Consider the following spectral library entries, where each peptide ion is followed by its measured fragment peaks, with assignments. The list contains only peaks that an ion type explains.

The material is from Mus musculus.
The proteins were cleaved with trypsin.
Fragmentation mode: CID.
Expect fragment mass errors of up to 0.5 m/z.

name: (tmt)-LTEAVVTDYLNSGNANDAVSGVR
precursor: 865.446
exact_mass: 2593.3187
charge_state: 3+
mz: [331.22, 418.25, 419.29, 517.34, 573.71, 588.38, 644.35, 667.94, 687.52, 703.27, 743.37, 744.39, 759.29, 768.70, 817.29, 818.35, 842.36, 843.41, 853.95, 888.24, 889.74, 937.63, 943.44, 1002.42, 1003.48, 1039.55, 1058.37, 1059.34, 1060.52, 1080.08, 1089.44, 1146.36, 1147.47, 1211.11, 1221.49, 1243.39, 1260.46, 1334.55, 1448.65, 1449.68]
intensity: [87, 593, 118, 132, 54, 86, 46, 290, 40, 102, 173, 82, 60, 549, 196, 92, 268, 162, 734, 90, 589, 50, 73, 89, 54, 127, 140, 237, 125, 87, 890, 92, 78, 999, 85, 56, 85, 129, 58, 53]
label: ["y3", "y4", "y4 iso1", "y5", "y12++", "y6", "b4", "b10++", "y14++", "y7", "b5", "b5 iso1", "b12-H2O++", "y15++ or b12++", "y8", "y8 iso1", "b6", "b6 iso1", "b14++", "y9", "b15++", "b16-H2O++", "b7", "y10", "y10 iso1", "b18++", "b8", "y11", "y11 iso1", "b19-H2O++", "b19++", "y12", "y12 iso1", "b22++", "b9", "y13-NH3", "y13", "b10", "b11", "b11 iso1"]
Estimated probability: 99%

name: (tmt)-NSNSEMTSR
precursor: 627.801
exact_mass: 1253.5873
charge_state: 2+
mz: [262.12, 316.30, 344.30, 346.16, 363.20, 431.20, 477.22, 494.24, 495.14, 545.28, 604.23, 619.02, 632.26, 710.18, 733.27, 761.26, 762.11, 824.26, 892.38, 911.41, 993.41, 1062.46, 1080.37, 1081.42]
intensity: [12, 22, 62, 33, 15, 34, 20, 276, 26, 62, 56, 999, 25, 37, 36, 385, 42, 47, 186, 135, 113, 40, 88, 21]
label: ["y2", "a1", "b1", "y3-NH3", "y3", "b2", "y4-NH3", "y4", "y4 iso1", "b3", "a4", "parent-H2O++", "b4", "y6", "a5", "b5", "b5 iso1", "y7", "b6", "y8", "b7", "b8-H2O", "b8", "b8 iso1"]
Estimated probability: 99%